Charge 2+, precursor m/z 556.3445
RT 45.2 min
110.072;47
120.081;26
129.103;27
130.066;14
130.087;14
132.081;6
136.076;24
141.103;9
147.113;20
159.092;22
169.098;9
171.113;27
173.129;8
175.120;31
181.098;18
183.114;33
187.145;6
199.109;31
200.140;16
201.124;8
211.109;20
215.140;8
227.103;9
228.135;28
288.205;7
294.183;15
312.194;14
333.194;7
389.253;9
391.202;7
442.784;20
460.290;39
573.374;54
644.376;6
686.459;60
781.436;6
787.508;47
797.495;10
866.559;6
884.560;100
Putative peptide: LNPTLIATIR
Estimated probability: 50%
Next best: LNPTLIATLR (50%)
Observed mass: 1110.674 Da
Explained peaks (first sequence): 171.113 [internal PT-CO]; 175.120 [y1]; 181.098 [internal PT-H2O]; 187.145 [internal TL-CO]; 199.109 [internal PT]; 200.140 [a2]; 211.109 [b2-NH3]; 215.140 [internal TL]; 228.135 [b2]; 288.205 [y2]; 294.183 [internal PTL-H2O]; 312.194 [internal PTL]; 389.253 [y3]; 442.784 [y8²⁺]; 460.290 [y4]; 573.374 [y5]; 686.459 [y6]; 787.508 [y7]; 884.560 [y8]

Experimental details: Digestion enzyme: trypsin. Fragmentation was carried out by HCD.